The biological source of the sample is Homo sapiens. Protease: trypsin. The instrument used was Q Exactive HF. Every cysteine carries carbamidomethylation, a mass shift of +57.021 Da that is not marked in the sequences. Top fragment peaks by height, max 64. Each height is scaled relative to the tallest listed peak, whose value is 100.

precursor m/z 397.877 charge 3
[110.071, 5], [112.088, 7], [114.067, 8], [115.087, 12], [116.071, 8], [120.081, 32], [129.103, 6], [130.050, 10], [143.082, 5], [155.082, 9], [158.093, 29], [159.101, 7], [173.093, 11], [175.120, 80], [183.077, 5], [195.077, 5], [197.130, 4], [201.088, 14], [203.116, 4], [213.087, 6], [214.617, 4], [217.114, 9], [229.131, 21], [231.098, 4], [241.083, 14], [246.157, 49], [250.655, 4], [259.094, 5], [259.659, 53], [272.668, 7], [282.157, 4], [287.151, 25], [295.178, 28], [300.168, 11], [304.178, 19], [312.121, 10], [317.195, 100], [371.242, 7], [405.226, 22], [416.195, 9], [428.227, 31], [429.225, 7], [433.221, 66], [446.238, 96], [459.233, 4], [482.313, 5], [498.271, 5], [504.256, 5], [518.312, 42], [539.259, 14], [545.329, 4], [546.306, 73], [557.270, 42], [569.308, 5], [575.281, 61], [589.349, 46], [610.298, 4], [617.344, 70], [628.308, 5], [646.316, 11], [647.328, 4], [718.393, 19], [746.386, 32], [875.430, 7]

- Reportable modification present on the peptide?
  No, none to report.

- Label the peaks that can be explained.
  y(1) 175.120 | y(2) 246.157 | y(3) 317.195 | y(3)(2+) 159.101 | y(4) 446.238 | y(5) 575.281 | y(6) 646.316 | b(2) 304.178 | b(3) 433.221 | b(3)(2+) 217.114 | b(4) 546.306 | b(5) 617.344 | b(6) 746.386 | b(7) 875.430 | y(1)-NH3 158.093 | y(2)-NH3 229.131 | y(3)-NH3 300.168 | y(4)-H2O 428.227 | y(4)-H2O(2+) 214.617 | y(5)-H2O 557.270 | y(6)-H2O 628.308 | b(2)-NH3 287.151 | b(3)-NH3 416.195 | a(3) 405.226 | a(4) 518.312 | a(5) 589.349 | a(6) 718.393 | internal AA-CO 115.087 | internal AA 143.082 | internal AE-CO 173.093 | internal AE-H2O 183.077 | internal AE 201.088 | internal EE-CO 231.098 | internal EE-H2O 241.083 | internal EE 259.094 | imm R-NH3 112.088 | imm F 120.081

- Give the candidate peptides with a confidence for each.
  FRELAEEAAR
Probability: 0.99
Next best: none close

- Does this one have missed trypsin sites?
  1, C-terminal to R2.

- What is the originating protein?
  Plectin (PLEC, Q15149), residues 1933 to 1942.

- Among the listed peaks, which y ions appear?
  y1, y2, y3, y4, y5 and y6.